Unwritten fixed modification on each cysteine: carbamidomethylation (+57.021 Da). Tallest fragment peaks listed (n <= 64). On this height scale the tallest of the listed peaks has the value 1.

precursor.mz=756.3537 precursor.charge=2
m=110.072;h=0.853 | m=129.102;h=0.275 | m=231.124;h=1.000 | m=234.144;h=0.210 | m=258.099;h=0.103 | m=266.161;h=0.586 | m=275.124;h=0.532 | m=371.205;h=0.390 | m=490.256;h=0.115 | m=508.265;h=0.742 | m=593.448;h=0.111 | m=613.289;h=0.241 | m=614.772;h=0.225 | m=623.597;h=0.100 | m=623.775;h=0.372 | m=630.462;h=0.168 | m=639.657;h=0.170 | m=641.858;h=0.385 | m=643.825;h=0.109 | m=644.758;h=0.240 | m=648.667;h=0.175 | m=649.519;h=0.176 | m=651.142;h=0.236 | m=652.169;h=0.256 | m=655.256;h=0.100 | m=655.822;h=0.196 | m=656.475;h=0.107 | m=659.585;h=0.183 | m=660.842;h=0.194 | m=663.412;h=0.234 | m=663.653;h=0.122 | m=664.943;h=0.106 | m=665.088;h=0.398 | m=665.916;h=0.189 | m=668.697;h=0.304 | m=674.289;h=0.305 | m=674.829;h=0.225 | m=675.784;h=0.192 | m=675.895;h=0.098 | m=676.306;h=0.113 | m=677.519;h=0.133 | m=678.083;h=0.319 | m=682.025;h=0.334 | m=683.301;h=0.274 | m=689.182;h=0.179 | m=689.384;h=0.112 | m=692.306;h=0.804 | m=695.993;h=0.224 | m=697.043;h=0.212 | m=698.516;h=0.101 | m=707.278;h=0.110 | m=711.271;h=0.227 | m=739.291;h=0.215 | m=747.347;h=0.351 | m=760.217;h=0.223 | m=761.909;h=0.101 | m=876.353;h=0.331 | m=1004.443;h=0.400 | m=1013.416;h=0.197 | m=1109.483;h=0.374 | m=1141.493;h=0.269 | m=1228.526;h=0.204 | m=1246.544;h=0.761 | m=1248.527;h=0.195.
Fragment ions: immonium H 110.072, y11 2+ 692.306, y10 1246.544, y4 508.265, b2 266.161, HH internal 275.124, b8 1004.443, y3 371.205, y9 1109.483, y10 2+ 623.775, precursor-H2O 2+ 747.347, b11-H2O 2+ 674.289, y1-H2O 129.102, b11 2+ 683.301, b9 1141.493, y10-H2O 2+ 614.772, y2 234.144, y10-H2O 1228.526, y4-H2O 490.256
Ranked matches:
* KHHEDEIDHHSK	near certain
Mods: none
Monoisotopic mass: 1510.6913 Da
Precursor mass error: +1.0 ppm
Share of listed intensity explained: 46%
Cleavages seen: 7 of 11
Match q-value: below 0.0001
Protein's organism: Mus musculus
Order not fixed by the main ion series: E4-D8

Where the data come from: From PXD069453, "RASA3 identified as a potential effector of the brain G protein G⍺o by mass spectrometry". Taxonomy: Mus musculus. The sample: material: whole brain lysate immunoprecipitate; treatment: anti-Gαo IP, GTPγS; dose: 100 µM nucleotide; extract: gel plug in-gel tryptic digest. Cleaved with trypsin. Note that the instrument was Q Exactive Plus.